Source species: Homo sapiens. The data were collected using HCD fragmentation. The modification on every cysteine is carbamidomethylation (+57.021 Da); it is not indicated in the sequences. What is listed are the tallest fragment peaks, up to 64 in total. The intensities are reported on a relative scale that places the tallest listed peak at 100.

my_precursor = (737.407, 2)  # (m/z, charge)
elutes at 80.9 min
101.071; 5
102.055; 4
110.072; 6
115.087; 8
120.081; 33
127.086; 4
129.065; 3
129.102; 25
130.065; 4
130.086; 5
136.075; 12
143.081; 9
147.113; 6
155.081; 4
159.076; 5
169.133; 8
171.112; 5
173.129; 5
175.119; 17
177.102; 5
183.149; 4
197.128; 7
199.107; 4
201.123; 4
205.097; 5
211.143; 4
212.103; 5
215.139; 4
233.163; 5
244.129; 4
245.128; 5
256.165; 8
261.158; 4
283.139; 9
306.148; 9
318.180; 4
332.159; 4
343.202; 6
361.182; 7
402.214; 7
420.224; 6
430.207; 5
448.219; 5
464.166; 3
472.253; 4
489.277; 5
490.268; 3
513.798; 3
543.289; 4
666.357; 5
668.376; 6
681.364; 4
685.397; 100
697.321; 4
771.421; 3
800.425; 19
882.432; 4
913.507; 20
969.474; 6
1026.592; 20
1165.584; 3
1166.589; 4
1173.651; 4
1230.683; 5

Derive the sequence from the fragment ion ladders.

Precursor record: m/z 737.407 | charge 2+ | neutral mass 1472.799 Da.

Here is the y series, read from the C-terminus and starting from water plus a proton (19.018):
y1 175.119: +156.101 = R
y ion 361.182: +186.063 = perhaps W, or A + D, or E + G (order unknown)
y ion 489.277: +128.095 = K
y ion 685.397: +196.120 = perhaps P + V (order unknown)
y ion 800.425: +115.028 = D
y ion 913.507: +113.082 = L/I
y ion 1026.592: +113.085 = L/I
y ion 1173.651: +147.059 = F
y ion 1230.683: +57.032 = G
Subtracting the last y ion from MH+: 243.12 = perhaps D + K, or R + S (order unknown)

The b-ion series, read from the N-terminus, with a start of 1.007 (one proton):
b2 143.081: +142.074 = possibly A + A
b3 244.129: +101.048 = T
b5 448.219: +204.090 = perhaps F + G (order unknown)

Sequence with mass gaps: [142.074]TGFLLD[196.120]K[186.063]R. Each L may be isoleucine.

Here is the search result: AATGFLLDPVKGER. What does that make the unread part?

AA weighs 142.074, for the gap of 142.074.
PV weighs 196.121, for the gap of 196.120.
GE weighs 186.064, for the gap of 186.063.
Its calculated mass is 1472.799 Da, and the precursor gives 1472.799.

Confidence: near certain, 99%
Fragment annotation: y6 685.397; immonium F 120.081; y8 913.507; y9 1026.592; y7 800.425; y1 175.119; b2 143.081; b4-H2O 283.139; internal-PV-CO 169.133; a2 115.087; internal-PV 197.128; y3 361.182; y6-NH3 668.376; a5 420.224; b5 448.219; b5-H2O 430.207; internal-FL-CO 233.163; y11 1230.683; internal-GF 205.097; y4 489.277; internal-TG 159.076; internal-GF-CO 177.102; immonium E 102.055; y4-NH3 472.253; b3 244.129; b6-H2O 543.289; internal-GFL 318.180; y10 1173.651; internal-FL 261.158; y9 2+ 513.798